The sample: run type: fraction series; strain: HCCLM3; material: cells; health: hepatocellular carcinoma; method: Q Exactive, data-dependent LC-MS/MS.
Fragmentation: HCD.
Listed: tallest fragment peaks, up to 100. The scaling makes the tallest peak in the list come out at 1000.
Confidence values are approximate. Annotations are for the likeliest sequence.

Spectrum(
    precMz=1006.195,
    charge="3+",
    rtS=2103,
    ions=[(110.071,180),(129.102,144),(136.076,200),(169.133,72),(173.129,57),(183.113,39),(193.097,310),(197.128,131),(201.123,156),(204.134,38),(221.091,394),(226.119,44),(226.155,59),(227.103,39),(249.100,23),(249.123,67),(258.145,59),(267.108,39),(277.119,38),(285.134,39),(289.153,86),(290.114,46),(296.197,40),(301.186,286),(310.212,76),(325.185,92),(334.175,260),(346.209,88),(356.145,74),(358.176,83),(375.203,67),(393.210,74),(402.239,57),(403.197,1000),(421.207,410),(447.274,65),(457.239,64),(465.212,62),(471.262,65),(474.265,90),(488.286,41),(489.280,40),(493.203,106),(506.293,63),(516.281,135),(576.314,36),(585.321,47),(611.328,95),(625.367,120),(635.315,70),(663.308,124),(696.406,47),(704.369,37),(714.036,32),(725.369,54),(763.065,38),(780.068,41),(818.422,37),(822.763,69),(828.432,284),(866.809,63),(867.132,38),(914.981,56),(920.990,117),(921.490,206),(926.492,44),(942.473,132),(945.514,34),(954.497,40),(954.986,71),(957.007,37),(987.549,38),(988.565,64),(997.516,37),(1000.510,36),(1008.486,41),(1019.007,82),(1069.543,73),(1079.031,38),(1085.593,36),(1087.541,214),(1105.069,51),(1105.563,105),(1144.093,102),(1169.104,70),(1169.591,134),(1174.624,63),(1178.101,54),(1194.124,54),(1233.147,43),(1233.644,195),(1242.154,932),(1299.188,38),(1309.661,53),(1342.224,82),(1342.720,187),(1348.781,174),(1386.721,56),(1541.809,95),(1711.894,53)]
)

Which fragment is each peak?
403.197 [b4-H2O+] | 1242.154 [y22++] | 421.207 [b4+] | 221.091 [b2+] | 193.097 [a2+] | 334.175 [b3+] | 1087.541 [y19++] | 136.076 [imm(Y)] | 1233.644 [y22-NH3++] | 1342.720 [y24++ 13C] | 110.071 [imm(H)] | 201.123 [IS internal] | 129.102 [y1-H2O+] | 516.281 [b5-H2O+] | 942.473 [y8+] | 197.128 [PV internal] | 1144.093 [y20++] | 611.328 [y5+] | 474.265 [y4+] | 346.209 [y3+] | 1342.224 [y24++] | 1019.007 [y18++] | 310.212 [IPV internal] | 393.210 [a4+] | 169.133 [PV-CO internal] | 457.239 [y4-NH3+] | 258.145 [y2-NH3+] | 173.129 [IS-CO internal] | 1309.661 [y12+] | 226.119 [QP internal] | 1233.147 [y22-H2O++] | 954.497 [y17++] | 267.108 [HE internal] | 285.134 [FH internal] | 183.113 [IS-H2O internal] | 1079.031 [y19-NH3++] | 704.369 [PVIHEQ internal] | 1000.510 [prec-NH3+++] | 576.314 [PVIHE internal] | 249.100 [HE-H2O internal]

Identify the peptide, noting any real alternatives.
GYISIPVIHEQNVTRPAAQPSFHQAQK
Certainty: 0.99

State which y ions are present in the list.
y3, y4, y5, y8, y12, y17, y18, y19, y20, y22 and y24.

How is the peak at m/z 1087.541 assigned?
What appears at m/z 1087.541 is y19++, namely the last 19 residues (HEQNVTRPAAQPSFHQAQK), charge 2+.